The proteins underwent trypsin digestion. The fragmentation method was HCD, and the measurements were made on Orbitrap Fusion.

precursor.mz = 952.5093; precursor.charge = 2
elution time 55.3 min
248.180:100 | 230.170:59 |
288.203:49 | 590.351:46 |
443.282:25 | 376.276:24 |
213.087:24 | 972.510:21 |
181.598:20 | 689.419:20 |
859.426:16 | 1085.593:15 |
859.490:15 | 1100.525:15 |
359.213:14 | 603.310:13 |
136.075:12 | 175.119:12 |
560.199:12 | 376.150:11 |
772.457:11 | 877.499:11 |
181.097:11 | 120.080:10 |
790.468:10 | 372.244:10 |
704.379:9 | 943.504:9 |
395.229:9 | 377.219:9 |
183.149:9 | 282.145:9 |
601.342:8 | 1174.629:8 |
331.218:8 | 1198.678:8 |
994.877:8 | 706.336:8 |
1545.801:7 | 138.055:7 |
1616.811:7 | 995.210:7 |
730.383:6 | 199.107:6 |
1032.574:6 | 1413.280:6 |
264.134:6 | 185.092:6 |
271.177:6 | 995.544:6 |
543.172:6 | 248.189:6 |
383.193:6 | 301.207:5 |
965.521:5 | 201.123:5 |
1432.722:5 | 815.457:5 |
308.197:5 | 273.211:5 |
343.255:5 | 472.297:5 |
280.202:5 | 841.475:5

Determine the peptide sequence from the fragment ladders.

Precursor neutral mass is 1903.004 Da (m/z 952.5093, charge state 2+).

The y ladder begins at 19.018 (water plus a proton) and is read from the C-terminus:
y1 175.119: +156.101 = R
y2 288.203: +113.084 = L/I
y(n) 706.336: +418.133 = a gap that this step does not resolve
y(n) 1174.629: +468.293 = a gap that this step does not resolve
y(n) 1432.722: +258.093 = possibly E + E
y(n) 1545.801: +113.079 = L/I
Last y -> MH+ (whole peptide): 358.21 = E with the terminal +229.16

Stepping through the b ions from the N-terminus, beginning from a proton (1.007):
b1 359.213: +358.206 = E with the terminal +229.16
b2 472.297: +113.084 = L/I
b3 601.342: +129.045 = E
b4 730.383: +129.041 = E
b5 859.426: +129.043 = E
b6 972.510: +113.084 = L/I
b7 1085.593: +113.083 = L/I
b8 1198.678: +113.085 = L/I
b(n) 1616.811: +418.133 = a gap that this step does not resolve
From the end of the b ladder to the whole peptide (MH+, less water): 269.19 = tentatively L/I + R, order unknown

So far the sequence reads (tmt)-ELEEELLL[418.133 Da]LR, with masses in place of the unread parts. Any L could be I.

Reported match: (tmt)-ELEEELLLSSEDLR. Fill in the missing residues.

418.133 = SSED (calculated 418.134)
The peptide's calculated mass is 1902.999 Da.

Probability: 0.99
Fragment annotation: y1 +R (175.119), y2 +L (288.203), y6 (706.336), y10 (1174.629), y12 +EE (1432.722), y13 +L (1545.801), b1 +(tmt)-E (359.213), b2 +L (472.297), b3 +E (601.342), b4 +E (730.383), b5 +E (859.426), b6 +L (972.510), b7 +L (1085.593), b8 +L (1198.678), b12 (1616.811), y2-NH3 (271.177), a1 (331.218), precursor-H2O++ (943.504), cleaved tag (230.170)